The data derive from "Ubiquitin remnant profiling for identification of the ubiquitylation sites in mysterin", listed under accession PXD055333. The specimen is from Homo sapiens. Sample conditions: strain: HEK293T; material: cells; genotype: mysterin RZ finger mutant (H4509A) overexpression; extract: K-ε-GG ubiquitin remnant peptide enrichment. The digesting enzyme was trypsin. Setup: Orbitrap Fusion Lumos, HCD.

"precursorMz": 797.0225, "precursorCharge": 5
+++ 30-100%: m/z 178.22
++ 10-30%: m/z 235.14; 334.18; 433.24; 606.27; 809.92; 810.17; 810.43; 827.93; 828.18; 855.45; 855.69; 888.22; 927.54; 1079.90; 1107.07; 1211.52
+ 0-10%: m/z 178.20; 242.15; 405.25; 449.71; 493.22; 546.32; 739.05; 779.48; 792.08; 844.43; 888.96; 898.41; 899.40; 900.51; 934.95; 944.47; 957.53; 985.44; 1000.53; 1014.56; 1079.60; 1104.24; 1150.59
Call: GIYVIQAPK(+114.04)GGQK(+114.04)ISPDTVLHLILPESPGSHEESR (prob. 0.35)
Observed mass: 3980.076 Da
Peak identities:
- y(8), 898.41
- y(8)^2, 449.71
- y(9), 985.44
- y(9)^2, 493.22
- y(11), 1211.52
- y(11)^2, 606.27
- y(15)^2, 844.43
- y(20)^2, 1107.07
- y(21)^2, 1150.59
- b(3), 334.18
- b(4), 433.24
- b(5), 546.32
- a(4), 405.25